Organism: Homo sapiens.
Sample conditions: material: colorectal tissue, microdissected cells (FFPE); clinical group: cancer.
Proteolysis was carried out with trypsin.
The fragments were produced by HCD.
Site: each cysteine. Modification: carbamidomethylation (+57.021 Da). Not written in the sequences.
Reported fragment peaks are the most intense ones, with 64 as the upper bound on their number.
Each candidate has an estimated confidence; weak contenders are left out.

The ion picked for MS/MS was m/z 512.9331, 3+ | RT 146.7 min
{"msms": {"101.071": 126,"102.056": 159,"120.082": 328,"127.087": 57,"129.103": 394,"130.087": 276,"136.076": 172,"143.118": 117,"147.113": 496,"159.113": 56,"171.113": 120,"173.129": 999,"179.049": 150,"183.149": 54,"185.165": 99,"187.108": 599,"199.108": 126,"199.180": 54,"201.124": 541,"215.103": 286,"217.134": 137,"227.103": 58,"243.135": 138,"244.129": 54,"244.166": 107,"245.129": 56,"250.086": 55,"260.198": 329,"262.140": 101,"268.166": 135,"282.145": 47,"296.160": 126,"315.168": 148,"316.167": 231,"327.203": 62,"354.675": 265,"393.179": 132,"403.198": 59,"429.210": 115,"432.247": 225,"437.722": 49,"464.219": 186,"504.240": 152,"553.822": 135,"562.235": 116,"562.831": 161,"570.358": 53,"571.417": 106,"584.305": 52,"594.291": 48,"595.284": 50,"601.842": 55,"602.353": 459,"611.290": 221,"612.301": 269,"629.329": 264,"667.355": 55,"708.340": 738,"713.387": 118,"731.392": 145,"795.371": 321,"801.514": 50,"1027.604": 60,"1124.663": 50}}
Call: TVLSNNLSPFAMDK - 99%
Modified residues: none
Chemical formula: C67H109N17O22S
Precursor error: +7.9 ppm
Explained intensity: 55%
Protein's organism: Homo sapiens
Measured neutral mass: 1535.777 Da
Fragment ions:
- a2, 173.129
- y6, 708.340
- b2, 201.124
- y1, 147.113
- y1-H2O, 129.103
- immonium F, 120.082
- y7, 795.371
- y1-NH3, 130.087
- y11++, 612.301
- y6++, 354.675
- b6, 629.329
- internal PFA, 316.167
- y5, 611.290
- y4, 464.219
- internal LSN, 315.168
- internal PF-CO, 217.134
- y3, 393.179
- internal PFAMD, 562.235
- internal LSNN, 429.210
- y2, 262.140
- internal SPFA, 403.198
- internal PF, 245.129
- y2-H2O, 244.129